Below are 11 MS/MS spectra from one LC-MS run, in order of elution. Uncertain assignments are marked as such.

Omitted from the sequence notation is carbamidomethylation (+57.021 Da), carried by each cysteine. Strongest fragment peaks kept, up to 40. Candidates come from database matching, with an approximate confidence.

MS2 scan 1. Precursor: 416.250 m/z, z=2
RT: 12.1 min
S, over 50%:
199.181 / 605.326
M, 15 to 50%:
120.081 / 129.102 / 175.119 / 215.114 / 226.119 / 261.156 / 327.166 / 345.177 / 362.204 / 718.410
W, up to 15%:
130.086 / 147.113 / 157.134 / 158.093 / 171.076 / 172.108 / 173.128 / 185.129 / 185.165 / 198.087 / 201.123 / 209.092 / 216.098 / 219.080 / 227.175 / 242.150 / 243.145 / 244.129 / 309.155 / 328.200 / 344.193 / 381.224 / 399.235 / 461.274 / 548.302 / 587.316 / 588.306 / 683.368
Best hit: IIGSVTNK
Match confidence: 99%
Modifications: none
Molecular formula: C36H66N10O12
Calculated mass: 830.4862 Da
Share of listed intensity explained: 65%
Marked peaks:
129.10	y1-H2O+
130.09	y1-NH3+
147.11	y1+
173.13	int VT-CO
198.09	int TN-H2O
199.18	a2+
201.12	int VT
216.10	int TN
227.18	b2+
243.15	y2-H2O+
244.13	y2-NH3+
261.16	y2+
344.19	y3-H2O+
345.18	y3-NH3+
362.20	y3+
461.27	y4+
548.30	y5+
587.32	y6-H2O+
605.33	y6+
718.41	y7+

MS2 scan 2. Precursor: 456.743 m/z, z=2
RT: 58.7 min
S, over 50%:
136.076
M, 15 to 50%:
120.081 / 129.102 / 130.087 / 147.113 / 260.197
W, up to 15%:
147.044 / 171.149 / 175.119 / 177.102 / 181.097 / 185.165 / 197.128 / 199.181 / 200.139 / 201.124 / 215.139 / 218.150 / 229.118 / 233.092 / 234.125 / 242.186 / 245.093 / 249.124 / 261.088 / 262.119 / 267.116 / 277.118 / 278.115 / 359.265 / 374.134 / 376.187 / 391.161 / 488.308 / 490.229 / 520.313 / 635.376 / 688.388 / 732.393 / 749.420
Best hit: YNFEVIK
Match confidence: 99%
Modifications: none
Molecular formula: C44H65N9O12
Calculated mass: 911.4753 Da
Share of listed intensity explained: 78%
Marked peaks:
120.08	Imm-F
129.10	y1-H2O+
130.09	y1-NH3+
136.08	Imm-Y
147.11	y1+
201.12	int EV-CO
229.12	int EV
234.13	int NF-CO
242.19	y2-H2O+
249.12	int FE-CO
260.20	y2+
261.09	b2-NH3+
262.12	int NF
277.12	int FE
278.12	b2+
359.27	y3+
376.19	int FEV
391.16	int NFE
488.31	y4+
490.23	int NFEV
635.38	y5+
732.39	y6-NH3+
749.42	y6+

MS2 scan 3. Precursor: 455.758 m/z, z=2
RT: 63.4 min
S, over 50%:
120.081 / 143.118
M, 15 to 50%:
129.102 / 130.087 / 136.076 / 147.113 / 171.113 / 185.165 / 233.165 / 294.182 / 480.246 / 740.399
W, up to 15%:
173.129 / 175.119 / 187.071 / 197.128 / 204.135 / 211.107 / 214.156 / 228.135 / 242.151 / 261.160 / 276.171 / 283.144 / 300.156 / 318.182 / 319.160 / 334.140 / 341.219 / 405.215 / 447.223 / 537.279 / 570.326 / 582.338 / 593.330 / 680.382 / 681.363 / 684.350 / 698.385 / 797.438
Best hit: AVFIGEFK
Match confidence: 80%
Marked peaks:
120.08	Imm-F
129.10	y1-H2O+
130.09	y1-NH3+
143.12	a2+
147.11	y1+
171.11	b2+
187.07	int GE
233.17	int FI-CO
261.16	int FI
276.17	y2-H2O+
294.18	y2+
300.16	int IGE
318.18	b3+
334.14	int GEF
405.22	y3-H2O+
447.22	int FIGE
480.25	y4+
593.33	y5+
740.40	y6+

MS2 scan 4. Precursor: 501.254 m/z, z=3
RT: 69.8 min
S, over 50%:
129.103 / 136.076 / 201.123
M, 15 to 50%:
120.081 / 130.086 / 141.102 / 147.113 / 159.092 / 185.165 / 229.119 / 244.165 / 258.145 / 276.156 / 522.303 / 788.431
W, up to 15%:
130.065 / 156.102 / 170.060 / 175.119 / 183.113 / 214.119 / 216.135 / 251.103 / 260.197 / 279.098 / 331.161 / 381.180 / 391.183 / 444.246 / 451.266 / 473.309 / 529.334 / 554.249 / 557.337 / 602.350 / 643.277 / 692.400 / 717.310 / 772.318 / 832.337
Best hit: ISKDILDYYDEK
Match confidence: 99%
Modifications: none
Molecular formula: C68H104N14O24
Calculated mass: 1500.7348 Da
Share of listed intensity explained: 57%
Marked peaks:
129.10	y1-H2O+
130.09	y1-NH3+
136.08	Imm-Y
147.11	y1+
183.11	b2-H2O+
201.12	b2+
216.14	int SK
229.12	int DI
251.10	int DY-CO
258.15	y2-H2O+
276.16	y2+
279.10	int DY
331.16	int SKD
391.18	y3+
444.25	b4+
554.25	y4+
717.31	y5+
832.34	y6+

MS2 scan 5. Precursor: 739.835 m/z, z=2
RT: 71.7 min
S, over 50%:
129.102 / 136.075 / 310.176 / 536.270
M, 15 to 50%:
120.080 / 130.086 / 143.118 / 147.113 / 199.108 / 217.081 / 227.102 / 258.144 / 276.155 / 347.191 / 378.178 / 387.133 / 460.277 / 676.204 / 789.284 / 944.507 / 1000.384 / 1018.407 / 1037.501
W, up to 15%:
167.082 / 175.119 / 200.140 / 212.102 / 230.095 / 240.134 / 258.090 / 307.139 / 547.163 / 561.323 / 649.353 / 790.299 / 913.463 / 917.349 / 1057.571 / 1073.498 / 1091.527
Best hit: AGGGYCTYIPEYK
Match confidence: 95%
Modifications: only the fixed ones
Molecular formula: C67H95N15O21S
Calculated mass: 1477.6548 Da
Share of listed intensity explained: 41%
Marked peaks:
129.10	y1-H2O+
130.09	y1-NH3+
136.08	Imm-Y
147.11	y1+
310.18	y2+
536.27	y4+
649.35	y5+
913.46	y7+
1073.50	y8+

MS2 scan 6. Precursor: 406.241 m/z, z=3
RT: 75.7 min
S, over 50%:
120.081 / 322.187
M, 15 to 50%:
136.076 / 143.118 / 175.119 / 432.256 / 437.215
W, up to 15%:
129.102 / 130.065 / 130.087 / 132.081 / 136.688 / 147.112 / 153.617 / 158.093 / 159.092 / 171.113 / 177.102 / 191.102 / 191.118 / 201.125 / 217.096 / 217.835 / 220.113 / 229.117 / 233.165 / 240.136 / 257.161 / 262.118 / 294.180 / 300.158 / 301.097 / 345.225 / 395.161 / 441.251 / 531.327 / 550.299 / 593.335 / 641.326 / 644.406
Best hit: unassigned

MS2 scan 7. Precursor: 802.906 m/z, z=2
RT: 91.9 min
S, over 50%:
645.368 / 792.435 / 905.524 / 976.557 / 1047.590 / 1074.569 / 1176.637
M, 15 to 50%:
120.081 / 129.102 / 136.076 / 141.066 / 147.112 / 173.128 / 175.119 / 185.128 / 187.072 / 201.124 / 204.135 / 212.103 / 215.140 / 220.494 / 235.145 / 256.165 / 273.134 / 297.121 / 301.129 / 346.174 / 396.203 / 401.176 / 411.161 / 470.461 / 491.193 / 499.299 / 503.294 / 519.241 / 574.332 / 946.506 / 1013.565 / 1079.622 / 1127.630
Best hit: GGAGGEEAALFAANLTR
Match confidence: 99%
Modifications: none
Molecular formula: C68H109N21O24
Calculated mass: 1603.7954 Da
Share of listed intensity explained: 51%
Marked peaks:
120.08	Imm-F
175.12	y1+
185.13	int AL
187.07	int GE
215.14	int LT
256.17	int AAL
411.16	b6-H2O+
503.29	y4+
574.33	y5+
645.37	y6+
792.44	y7+
905.52	y8+
976.56	y9+
1047.59	y10+
1176.64	y11+

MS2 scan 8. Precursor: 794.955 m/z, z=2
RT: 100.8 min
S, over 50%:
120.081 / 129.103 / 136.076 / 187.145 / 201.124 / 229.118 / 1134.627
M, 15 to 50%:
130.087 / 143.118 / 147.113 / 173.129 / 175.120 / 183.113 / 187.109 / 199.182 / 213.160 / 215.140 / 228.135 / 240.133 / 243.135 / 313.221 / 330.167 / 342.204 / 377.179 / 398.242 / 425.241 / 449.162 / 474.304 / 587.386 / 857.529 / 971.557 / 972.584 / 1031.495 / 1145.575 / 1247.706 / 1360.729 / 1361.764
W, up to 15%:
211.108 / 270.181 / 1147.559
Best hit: EVIIYNGNVISLVR
Match confidence: 98%
Modifications: none
Molecular formula: C72H121N19O21
Calculated mass: 1587.8984 Da
Share of listed intensity explained: 41%
Marked peaks:
136.08	Imm-Y
175.12	y1+
201.12	a2+
211.11	b2-H2O+
213.16	int VI
229.12	b2+
342.20	b3+
474.30	y4+
587.39	y5+
857.53	y8+
971.56	y9+
1134.63	y10+
1247.71	y11+

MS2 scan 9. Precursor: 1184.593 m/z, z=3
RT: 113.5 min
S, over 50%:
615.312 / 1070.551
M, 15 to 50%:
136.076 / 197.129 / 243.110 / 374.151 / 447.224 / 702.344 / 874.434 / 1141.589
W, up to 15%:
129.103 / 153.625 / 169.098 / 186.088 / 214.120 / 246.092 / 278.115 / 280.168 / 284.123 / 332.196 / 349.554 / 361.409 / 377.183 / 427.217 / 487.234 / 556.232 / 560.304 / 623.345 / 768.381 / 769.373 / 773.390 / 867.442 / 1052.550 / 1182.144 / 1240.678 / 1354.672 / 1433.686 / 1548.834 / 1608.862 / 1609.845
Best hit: no reliable match

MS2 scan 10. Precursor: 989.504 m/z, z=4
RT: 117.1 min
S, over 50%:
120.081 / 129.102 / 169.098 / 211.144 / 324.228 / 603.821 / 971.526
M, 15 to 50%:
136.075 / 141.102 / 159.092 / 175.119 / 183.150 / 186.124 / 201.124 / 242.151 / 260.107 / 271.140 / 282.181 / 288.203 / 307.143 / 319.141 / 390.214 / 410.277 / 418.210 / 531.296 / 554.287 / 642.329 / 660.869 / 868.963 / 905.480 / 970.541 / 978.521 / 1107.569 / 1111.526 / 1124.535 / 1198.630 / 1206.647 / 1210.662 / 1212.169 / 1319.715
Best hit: unidentified

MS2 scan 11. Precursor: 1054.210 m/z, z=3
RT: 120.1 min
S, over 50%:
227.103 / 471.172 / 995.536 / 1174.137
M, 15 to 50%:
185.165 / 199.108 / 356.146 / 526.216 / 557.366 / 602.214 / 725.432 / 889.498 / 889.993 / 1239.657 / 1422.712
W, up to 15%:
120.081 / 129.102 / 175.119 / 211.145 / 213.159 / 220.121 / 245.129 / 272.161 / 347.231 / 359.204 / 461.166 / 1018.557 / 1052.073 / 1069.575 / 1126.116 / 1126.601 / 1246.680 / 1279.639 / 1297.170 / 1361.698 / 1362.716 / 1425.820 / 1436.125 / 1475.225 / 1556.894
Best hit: VLPEEDMPFLPDGRPLEICLNPLGVPSR
Match confidence: 90%
Modifications: only the fixed ones
Molecular formula: C141H226N36O42S2
Calculated mass: 3159.6097 Da
Share of listed intensity explained: 60%
Marked peaks:
120.08	Imm-F
175.12	y1+
185.17	a2+
213.16	b2+
245.13	y2-NH3+
356.15	int PEE
359.20	y3+
471.17	int PEED
602.21	int PEEDM
725.43	y7+
889.50	y16++
889.99	y16++ 13C
995.54	y18++
1052.07	y19++
1174.14	y21++
1239.66	y22++
1297.17	y23++
1361.70	y24++

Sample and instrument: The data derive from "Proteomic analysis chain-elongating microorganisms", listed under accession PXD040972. Experimental condition: organism: Clostridium kluyveri-dominated enrichment culture; material: cell pellet; medium: mineral medium. Protease used: trypsin. Instrument = Q Exactive; fragmentation = HCD.